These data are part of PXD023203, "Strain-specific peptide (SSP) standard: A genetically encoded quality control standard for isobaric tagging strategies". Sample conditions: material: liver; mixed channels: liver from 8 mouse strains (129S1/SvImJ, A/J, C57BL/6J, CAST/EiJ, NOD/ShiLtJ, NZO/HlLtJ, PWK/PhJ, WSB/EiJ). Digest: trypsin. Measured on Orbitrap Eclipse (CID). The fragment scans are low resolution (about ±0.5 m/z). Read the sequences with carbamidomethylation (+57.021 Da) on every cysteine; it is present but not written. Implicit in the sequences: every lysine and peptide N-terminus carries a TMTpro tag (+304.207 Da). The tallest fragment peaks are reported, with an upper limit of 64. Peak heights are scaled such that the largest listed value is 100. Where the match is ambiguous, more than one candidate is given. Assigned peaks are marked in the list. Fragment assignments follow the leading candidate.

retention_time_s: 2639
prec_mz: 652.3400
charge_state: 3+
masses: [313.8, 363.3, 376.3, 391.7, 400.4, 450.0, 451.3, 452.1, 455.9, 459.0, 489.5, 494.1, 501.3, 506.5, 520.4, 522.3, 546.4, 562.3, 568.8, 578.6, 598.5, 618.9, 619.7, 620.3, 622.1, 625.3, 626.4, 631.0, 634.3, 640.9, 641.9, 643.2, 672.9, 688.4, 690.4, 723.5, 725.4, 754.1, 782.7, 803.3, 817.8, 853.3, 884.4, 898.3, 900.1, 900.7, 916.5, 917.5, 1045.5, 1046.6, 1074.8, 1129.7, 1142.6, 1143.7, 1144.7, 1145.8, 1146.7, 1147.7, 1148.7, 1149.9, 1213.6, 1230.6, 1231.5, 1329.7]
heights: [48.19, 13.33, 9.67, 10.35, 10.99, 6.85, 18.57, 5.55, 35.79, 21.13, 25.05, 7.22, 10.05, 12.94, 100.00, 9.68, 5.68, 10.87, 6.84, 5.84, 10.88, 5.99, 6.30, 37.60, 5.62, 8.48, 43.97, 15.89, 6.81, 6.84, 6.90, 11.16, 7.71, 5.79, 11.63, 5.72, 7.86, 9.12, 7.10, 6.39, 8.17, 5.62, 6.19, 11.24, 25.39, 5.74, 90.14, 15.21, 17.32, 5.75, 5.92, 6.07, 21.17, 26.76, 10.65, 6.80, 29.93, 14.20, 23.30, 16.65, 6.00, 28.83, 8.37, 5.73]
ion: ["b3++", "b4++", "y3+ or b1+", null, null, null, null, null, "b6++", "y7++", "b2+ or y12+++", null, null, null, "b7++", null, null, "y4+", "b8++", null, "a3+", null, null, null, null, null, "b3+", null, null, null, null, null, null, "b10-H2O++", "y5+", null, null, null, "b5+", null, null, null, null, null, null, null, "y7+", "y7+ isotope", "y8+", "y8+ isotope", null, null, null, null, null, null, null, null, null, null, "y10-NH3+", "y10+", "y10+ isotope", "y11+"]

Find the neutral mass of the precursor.
1953.998 Da, where the mass equals 3 times (m/z − 1.00728).

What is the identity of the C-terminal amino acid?
That is arginine (R).

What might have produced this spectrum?
AIHVGQEPEQWNSR (confidence 0.99)

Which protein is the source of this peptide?
Cystathionine gamma-lyase (Cth, Q8VCN5), residues 21 to 34.

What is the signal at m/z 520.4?
m/z 520.4 corresponds to b7++, i.e. the first 7 residues (AIHVGQE), charge 2+.